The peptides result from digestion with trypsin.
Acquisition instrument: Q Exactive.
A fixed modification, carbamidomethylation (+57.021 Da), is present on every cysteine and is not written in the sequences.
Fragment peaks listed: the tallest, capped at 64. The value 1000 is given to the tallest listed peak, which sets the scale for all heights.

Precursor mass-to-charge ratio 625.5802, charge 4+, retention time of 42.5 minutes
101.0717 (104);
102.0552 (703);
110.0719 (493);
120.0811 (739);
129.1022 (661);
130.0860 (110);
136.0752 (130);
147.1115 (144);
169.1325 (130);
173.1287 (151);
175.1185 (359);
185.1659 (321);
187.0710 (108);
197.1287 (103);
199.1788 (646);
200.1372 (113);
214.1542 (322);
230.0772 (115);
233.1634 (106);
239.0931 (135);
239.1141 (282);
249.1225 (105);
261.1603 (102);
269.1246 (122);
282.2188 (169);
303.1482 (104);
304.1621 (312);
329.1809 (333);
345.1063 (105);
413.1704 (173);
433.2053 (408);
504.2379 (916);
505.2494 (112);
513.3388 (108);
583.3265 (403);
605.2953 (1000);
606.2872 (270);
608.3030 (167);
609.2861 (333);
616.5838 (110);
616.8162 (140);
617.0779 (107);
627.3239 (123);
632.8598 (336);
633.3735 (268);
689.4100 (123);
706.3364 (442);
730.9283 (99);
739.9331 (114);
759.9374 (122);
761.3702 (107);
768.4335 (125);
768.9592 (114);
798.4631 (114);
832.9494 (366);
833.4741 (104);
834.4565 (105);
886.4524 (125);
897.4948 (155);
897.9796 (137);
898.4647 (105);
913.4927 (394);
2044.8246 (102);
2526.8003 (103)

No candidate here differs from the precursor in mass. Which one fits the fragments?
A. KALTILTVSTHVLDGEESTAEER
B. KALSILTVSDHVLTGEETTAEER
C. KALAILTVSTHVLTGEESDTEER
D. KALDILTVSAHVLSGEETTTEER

B
Ion types: b and y; matched: 7 for A, 16 for B, 4 for C and 4 for D.

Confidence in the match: 99%
Peak labels: 605.2953 [y5], 504.2379 [y4], 102.0552 [immonium E], 110.0719 [immonium H], 706.3364 [y6], 433.2053 [y3], 583.3265 [b11 2+], 832.9494 [b16 2+], 175.1185 [y1], 632.8598 [b12 2+], 609.2861 [y11-H2O 2+], 304.1621 [y2], 897.4948 [b17 2+], 768.4335 [b15 2+], 689.4100 [b13 2+], 759.9374 [b15-NH3 2+], 739.9331 [b14 2+], 200.1372 [b2], 513.3388 [b5], 187.0710 [internal-GE], 303.1482 [y5 2+], 730.9283 [b14-H2O 2+]